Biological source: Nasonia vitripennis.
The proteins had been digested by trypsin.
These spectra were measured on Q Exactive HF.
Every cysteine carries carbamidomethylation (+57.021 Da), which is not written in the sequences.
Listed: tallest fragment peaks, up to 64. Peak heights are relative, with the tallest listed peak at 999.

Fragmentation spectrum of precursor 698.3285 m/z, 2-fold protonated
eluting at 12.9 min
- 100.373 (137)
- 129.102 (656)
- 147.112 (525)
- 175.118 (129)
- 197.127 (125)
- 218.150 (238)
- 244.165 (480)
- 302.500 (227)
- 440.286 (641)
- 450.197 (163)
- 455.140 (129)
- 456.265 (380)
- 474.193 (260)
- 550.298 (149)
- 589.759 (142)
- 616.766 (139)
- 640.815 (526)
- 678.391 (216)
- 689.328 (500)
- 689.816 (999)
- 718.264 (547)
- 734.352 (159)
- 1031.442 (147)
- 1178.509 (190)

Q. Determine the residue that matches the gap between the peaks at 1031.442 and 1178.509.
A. The step is 147.067; phenylalanine (F) has residue mass 147.068 and matches it.

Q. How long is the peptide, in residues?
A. Peptide length = 12 residues.

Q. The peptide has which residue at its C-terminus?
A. K, that is, lysine.

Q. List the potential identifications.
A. DRSDEDKANFAK
Confidence: 99%

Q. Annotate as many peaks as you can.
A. {"y1-H2O": 129.102, "y1": 147.112, "y2": 218.150, "b8-H2O^2": 450.197, "b4": 474.193, "y5": 550.298, "b10^2": 589.759, "b11-NH3^2": 616.766, "y11^2": 640.815, "y6": 678.391, "precursor-H2O^2": 689.328, "precursor-NH3^2": 689.816, "b6": 718.264, "b9": 1031.442, "b10": 1178.509}